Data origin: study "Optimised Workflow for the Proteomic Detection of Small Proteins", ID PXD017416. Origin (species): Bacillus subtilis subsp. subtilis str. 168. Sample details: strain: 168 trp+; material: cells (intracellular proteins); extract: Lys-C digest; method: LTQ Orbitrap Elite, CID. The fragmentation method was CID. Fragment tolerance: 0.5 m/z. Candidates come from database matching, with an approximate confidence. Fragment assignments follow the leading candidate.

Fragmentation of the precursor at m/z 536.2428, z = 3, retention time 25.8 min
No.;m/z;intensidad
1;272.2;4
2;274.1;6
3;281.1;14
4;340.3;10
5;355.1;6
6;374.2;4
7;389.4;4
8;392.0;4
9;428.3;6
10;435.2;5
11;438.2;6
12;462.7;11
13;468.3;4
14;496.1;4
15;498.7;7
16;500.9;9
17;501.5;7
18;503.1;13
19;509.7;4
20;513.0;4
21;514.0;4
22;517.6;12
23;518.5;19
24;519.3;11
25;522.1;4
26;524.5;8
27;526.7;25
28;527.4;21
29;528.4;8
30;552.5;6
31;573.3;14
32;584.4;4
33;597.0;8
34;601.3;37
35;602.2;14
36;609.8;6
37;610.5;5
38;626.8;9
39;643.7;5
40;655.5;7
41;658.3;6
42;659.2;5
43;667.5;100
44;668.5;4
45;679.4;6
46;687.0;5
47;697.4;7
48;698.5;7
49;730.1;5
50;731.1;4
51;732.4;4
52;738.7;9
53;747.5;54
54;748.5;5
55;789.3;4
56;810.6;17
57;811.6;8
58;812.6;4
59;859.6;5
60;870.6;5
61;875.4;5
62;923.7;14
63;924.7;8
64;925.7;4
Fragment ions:
mz,ion
428.3,y4
527.4,y5
875.4,y8
438.2,y8(2+)
609.8,y11(2+)
667.5,y12(2+)
747.5,y13(2+)
274.1,b2
732.4,b6
789.3,b7
528.4,y5 13C
Assignment: LC[+57.0215]DDLDGYQVSGHK, probability 99%
Mods: carbamidomethylation on C2
Elemental formula: C67H103N19O25S
Monoisotopic mass: 1605.7093 Da
Explained intensity: 34%
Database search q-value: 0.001
From protein: Zinc-specific metallo-regulatory protein (zur, P54479)
Residues: 112-125
Organism: Bacillus subtilis
Measured neutral mass: 1605.707 Da
Stretches of unproven order: D4-D6, Y8-Q9, S11-K14